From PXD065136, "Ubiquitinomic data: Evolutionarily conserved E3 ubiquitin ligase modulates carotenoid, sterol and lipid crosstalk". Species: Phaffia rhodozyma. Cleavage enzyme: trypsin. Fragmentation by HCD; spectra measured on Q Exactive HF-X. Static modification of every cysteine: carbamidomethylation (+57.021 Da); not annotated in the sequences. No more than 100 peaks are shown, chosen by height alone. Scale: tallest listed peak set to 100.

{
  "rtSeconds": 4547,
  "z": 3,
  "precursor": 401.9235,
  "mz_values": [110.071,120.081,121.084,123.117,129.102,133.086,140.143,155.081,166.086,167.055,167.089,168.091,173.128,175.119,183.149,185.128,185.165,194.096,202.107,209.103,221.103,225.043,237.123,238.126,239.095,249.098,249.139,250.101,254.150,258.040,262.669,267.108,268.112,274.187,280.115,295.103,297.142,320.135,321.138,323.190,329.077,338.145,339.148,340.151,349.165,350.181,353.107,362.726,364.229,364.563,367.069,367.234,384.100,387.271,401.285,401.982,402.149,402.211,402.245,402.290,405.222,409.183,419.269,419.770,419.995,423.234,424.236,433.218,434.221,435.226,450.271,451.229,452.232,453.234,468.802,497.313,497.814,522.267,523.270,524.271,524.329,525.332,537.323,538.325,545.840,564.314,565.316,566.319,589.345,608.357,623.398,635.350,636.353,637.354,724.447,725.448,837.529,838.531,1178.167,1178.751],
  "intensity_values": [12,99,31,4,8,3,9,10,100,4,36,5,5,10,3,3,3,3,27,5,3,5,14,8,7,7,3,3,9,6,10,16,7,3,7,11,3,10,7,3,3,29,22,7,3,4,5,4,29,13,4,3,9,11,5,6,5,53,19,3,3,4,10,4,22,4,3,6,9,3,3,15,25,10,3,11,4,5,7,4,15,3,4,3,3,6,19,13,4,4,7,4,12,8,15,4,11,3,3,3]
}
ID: LPGVLTVHLVR
Assignment confidence: 0.99
Modified residues: none | Elemental formula: C56H98N16O13 | Monoisotopic mass: 1202.7499 Da | Mass error: -1.0 ppm | Share of listed intensity explained: 19% | Bonds covered: 10 of 10 | From protein: Ubiquitin carboxyl-terminal hydrolase (A0A0F7SXA1) | Protein positions: 725-735 | Protein's organism: Phaffia rhodozyma | Observed mass: 1202.749 Da | Residues whose order the peaks leave open: none
Peaks accounted for:
* 110.071 = Imm-H
* 175.119 = y1
* 183.149 = a2
* 262.669 = y4^2
* 274.187 = y2
* 362.726 = y6^2
* 364.229 = y10^3
* 364.563 = y10^3 M+1
* 367.234 = b4
* 387.271 = y3
* 419.269 = y7^2
* 419.770 = y7^2 M+1
* 468.802 = y8^2
* 497.313 = y9^2
* 497.814 = y9^2 M+1
* 524.329 = y4
* 525.332 = y4 M+1
* 537.323 = y10-NH3^2
* 545.840 = y10^2
* 623.398 = y5
* 724.447 = y6
* 725.448 = y6 M+1
* 837.529 = y7
* 838.531 = y7 M+1